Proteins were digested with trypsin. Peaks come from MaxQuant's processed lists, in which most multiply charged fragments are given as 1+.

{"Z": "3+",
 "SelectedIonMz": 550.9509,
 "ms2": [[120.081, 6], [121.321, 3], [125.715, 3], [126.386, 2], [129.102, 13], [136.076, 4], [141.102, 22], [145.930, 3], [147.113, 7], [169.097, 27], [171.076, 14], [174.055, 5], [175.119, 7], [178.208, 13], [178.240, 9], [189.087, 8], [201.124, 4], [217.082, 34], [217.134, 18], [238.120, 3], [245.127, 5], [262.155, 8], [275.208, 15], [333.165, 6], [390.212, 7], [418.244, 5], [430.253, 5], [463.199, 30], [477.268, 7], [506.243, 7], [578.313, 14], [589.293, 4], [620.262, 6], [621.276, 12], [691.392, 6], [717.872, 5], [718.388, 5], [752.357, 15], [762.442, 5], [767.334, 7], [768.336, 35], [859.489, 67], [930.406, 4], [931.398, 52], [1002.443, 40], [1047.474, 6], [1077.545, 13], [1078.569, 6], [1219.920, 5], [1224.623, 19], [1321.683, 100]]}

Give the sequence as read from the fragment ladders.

From precursor m/z 550.9509 and charge 3+, the neutral mass comes to 1649.831 Da.

Start at 19.018 (water plus a proton) and follow the y series from the C-terminus:
y1 147.113: +128.095 = K
y2 275.208: +128.095 = K
y4 477.268: +202.060 = possibly A + M, or D + S (order not shown)
y5 578.313: +101.045 = T
y6 691.392: +113.079 = L/I
y7 762.442: +71.050 = A
y8 859.489: +97.047 = P
y? 1077.545: +218.056 = possibly A + M(+15.99), or M + S (order not shown)
y? 1224.623: +147.078 = F
y? 1321.683: +97.060 = P
From the end of the y ladder to the whole peptide (MH+): 329.16 = a gap of unknown composition

These steps get as far as [329.16]PF[218.056]PALT[202.060]KK, leaving the gaps open. Any L could be I.

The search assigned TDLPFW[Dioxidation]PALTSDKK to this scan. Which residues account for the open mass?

329.16: TDL, 329.159 by calculation
218.056: W[Dioxidation], 218.069 by calculation
202.060: SD, 202.059 by calculation
The whole peptide comes to 1649.830 Da, against 1649.831 measured.

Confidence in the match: highly likely, 90%
Assigned peaks: Imm-F at 120.081, y1-H2O at 129.102, internal PA-CO at 141.102, y1 at 147.113, internal PA at 169.097, a2 at 189.087, b2 at 217.082, internal PF-CO at 217.134, internal PF at 245.127, y2 at 275.208, y8++ at 430.253, internal PFW[Dioxidation] at 463.199, y4 at 477.268, y5 at 578.313, y6 at 691.392, y12++ at 717.872, y7 at 762.442, y8 at 859.489, y9 at 1077.545, y10 at 1224.623, y11 at 1321.683